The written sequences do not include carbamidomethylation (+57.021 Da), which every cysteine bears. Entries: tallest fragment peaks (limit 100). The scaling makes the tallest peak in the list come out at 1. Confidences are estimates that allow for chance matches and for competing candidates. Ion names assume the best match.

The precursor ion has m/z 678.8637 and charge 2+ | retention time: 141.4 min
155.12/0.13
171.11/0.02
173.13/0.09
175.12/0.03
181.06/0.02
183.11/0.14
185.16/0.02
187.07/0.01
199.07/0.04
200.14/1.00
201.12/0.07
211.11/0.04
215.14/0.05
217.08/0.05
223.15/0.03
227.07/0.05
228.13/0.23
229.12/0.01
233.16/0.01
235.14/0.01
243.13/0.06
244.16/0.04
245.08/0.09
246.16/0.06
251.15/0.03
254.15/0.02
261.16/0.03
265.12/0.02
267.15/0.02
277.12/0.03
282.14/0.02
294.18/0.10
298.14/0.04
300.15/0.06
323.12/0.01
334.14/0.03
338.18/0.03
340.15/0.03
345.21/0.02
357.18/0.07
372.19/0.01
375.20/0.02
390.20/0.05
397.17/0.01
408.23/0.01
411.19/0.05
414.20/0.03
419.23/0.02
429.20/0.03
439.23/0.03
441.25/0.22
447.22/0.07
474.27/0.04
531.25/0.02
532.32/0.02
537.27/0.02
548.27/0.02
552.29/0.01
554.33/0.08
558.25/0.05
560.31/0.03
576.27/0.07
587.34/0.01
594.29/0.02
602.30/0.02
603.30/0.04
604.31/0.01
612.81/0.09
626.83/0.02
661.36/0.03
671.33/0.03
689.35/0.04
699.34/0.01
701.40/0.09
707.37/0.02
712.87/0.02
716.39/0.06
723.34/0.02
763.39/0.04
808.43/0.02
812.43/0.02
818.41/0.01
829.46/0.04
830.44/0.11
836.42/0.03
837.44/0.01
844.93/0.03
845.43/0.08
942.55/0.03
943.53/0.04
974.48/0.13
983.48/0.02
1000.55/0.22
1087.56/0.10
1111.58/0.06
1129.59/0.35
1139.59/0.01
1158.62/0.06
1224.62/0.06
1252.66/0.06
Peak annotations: 294.18 [y2] | 441.25 [y3] | 554.33 [y4] | 701.40 [y5] | 830.44 [y6] | 943.53 [y7] | 1000.55 [y8] | 1129.59 [y9] | 228.13 [b2] | 357.18 [b3] | 414.20 [b4] | 812.43 [y6-18] | 1111.58 [y9-18] | 211.11 [b2-17] | 340.15 [b3-17] | 397.17 [b4-17] | 200.14 [a2] | 171.11 [internal GI] | 187.07 [internal EG] | 215.14 [internal IE-28] | 233.16 [internal FI-28] | 243.13 [internal IE] | 261.16 [internal FI] | 277.12 [internal EF] | 282.14 [internal IEG-18] | 300.15 [internal IEG] | 372.19 [internal IEF-18] | 390.20 [internal IEF] | 408.23 [internal FIF] | 429.20 [internal EGIE] | 447.22 [internal GIEF] | 537.27 [internal EFIF]
Match: NIEGIEFIFFK 0.99
Modified residues: none; Formula: C67H97N13O17; Monoisotopic mass: 1355.7125 Da; Backbone bonds with an ion: 8 of 10; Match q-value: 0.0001; Neutral mass: 1355.713 Da; Order not shown by the fragments: N1-I2, F10-K11

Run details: Taxon: Aquifex aeolicus. Sample details: strain: VF5; material: cells; medium: SME mineral medium with thiosulfate under H2/CO2; time: late exponential phase; extract: total protein extract (5% SDS), S-Trap digestion. Protease used: trypsin. Data were collected with HCD fragmentation on Q Exactive.